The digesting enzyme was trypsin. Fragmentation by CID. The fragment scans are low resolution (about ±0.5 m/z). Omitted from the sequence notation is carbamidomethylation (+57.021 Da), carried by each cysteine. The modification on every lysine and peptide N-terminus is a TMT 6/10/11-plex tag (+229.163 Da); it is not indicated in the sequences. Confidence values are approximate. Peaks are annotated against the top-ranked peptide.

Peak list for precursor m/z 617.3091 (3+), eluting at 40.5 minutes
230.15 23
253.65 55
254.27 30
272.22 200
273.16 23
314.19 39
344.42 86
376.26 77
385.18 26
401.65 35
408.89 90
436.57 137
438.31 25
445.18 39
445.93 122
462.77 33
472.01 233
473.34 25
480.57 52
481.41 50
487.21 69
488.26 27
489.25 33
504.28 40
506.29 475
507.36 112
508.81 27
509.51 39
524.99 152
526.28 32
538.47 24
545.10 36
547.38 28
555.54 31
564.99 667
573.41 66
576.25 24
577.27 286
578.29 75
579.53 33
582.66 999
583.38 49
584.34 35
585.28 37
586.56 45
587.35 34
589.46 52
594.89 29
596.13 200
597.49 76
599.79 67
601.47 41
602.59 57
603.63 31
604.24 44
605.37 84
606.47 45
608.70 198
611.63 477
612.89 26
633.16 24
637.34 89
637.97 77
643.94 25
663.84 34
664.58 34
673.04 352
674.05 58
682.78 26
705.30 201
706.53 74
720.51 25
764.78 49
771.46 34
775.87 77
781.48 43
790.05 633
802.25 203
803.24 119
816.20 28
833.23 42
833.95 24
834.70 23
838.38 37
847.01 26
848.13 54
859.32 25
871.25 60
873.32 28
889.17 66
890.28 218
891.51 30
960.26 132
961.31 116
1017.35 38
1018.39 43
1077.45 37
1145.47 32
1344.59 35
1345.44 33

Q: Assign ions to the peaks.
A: 272.22 (y_2); 408.89 (y_3); 506.29 (y_4); 577.27 (y_5); 705.30 (y_6); 833.23 (y_7); 890.28 (y_8); 445.93 (y_8^2); 524.99 (y_10^2); 487.21 (b_2); 802.25 (b_4); 889.17 (b_5); 960.26 (b_6); 1017.35 (b_7); 1145.47 (b_8); 637.34 (b_9^2); 1344.59 (b_10); 790.05 (b_12^2); 871.25 (b_5-18); 673.04 (b_10^2 or b_3); 488.26 (b_2+i); 507.36 (y_4+i); 578.29 (y_5+i); 803.24 (b_4+i); 1345.44 (b_10+i)

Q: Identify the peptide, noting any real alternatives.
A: QEWESAGQQAPHPR [near certain]

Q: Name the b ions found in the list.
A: b2, b4, b5, b6, b7, b8, b9, b10 and b12.

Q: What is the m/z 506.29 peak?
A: mz=506.29; ion=y_4; description=the last 4 residues (PHPR), charge 1+

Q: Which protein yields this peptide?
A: Drebrin-like protein (Dbnl, Q62418), residues 253 to 266.

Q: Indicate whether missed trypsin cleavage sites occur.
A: Zero missed sites.